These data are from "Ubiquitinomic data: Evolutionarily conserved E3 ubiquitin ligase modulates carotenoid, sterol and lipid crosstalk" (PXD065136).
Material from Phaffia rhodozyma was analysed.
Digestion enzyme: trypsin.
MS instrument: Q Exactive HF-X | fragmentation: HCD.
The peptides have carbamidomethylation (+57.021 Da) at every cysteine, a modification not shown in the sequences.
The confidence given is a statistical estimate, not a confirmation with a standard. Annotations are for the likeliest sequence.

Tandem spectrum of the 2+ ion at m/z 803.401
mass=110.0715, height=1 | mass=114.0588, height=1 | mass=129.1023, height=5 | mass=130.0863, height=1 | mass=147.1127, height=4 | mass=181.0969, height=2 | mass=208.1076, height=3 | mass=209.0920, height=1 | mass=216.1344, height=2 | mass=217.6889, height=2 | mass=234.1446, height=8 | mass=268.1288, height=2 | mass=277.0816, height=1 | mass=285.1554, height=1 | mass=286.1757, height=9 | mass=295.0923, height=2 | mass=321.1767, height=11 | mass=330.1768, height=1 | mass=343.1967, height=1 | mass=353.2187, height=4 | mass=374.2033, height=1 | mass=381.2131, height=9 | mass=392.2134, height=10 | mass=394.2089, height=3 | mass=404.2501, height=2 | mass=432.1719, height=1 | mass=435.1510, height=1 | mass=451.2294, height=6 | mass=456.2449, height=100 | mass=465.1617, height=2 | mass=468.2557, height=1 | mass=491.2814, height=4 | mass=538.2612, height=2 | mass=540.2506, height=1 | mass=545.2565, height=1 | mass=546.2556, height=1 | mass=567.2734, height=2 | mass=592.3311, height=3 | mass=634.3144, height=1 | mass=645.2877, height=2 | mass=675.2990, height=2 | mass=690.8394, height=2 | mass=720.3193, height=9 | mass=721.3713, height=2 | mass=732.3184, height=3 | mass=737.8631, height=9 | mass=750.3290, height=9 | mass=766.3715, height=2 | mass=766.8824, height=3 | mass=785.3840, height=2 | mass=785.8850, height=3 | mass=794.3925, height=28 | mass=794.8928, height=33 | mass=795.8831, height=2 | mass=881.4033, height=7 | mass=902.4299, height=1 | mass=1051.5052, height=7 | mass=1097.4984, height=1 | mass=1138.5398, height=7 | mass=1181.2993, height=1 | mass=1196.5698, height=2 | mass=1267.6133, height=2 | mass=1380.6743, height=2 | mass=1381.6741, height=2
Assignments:
* 147.1127 = y1
* 234.1446 = y2
* 321.1767 = y3
* 392.2134 = y4
* 491.2814 = y5
* 592.3311 = y6
* 721.3713 = y7
* 881.4033 = y8
* 1051.5052 = y10
* 1138.5398 = y11
* 1380.6743 = y12
* 690.8394 = y12 2+
* 468.2557 = b3
* 129.1023 = y1-H2O
* 130.0863 = y1-NH3
* 216.1344 = y2-H2O
* 374.2033 = y4-H2O
* 208.1076 = b2-H2O
* 209.0920 = b2-NH3
* 451.2294 = b3-NH3
* 538.2612 = b4-NH3
* 1097.4984 = b9-H2O
* 1196.5698 = b10-H2O
* 1267.6133 = b11-H2O
* 794.3925 = prec-H2O 2+
* 330.1768 = internal-K(gg)S
* 794.8928 = prec-H2O 2+ isotope
* 1381.6741 = y12 isotope
Best candidate: QPK(gg)SGLCETVASSK 0.99
Molecular formula: C65H112N20O25S
Explained intensity: 45%
Protein match: Uncharacterized protein (A0A0F7SML0)
Observed mass: 1604.787 Da
Order not fixed by the main ion series: Q1-P2, G5-L6